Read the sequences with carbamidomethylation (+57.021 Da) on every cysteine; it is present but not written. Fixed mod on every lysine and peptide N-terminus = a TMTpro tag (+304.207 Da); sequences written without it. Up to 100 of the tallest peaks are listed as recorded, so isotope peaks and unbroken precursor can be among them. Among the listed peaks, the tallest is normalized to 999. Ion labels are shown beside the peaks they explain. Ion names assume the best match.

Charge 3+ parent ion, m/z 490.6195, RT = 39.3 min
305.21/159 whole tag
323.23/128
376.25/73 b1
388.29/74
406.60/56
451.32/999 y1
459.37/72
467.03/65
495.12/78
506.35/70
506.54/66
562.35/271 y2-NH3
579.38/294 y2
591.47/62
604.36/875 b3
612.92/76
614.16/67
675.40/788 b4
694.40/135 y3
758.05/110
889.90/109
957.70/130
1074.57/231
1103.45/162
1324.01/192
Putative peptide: ADLATDQK - almost certain
Matched intensity: 67% | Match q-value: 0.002 | Organism: Homo sapiens | Order not fixed by the main ion series: D2-L3

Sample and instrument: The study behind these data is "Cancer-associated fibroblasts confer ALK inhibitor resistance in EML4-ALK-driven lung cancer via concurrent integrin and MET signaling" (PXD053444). The sample was prepared from Homo sapiens. Conditions of this sample: run type: fraction series; extract: whole proteome (no phospho-enrichment); tmt channels: vehicle (DMSO) or ALK inhibitor (AL1), monoculture or coculture with fibroblasts, 4 replicates each; fraction: 11. enzyme=trypsin. The measurements were made on Q Exactive.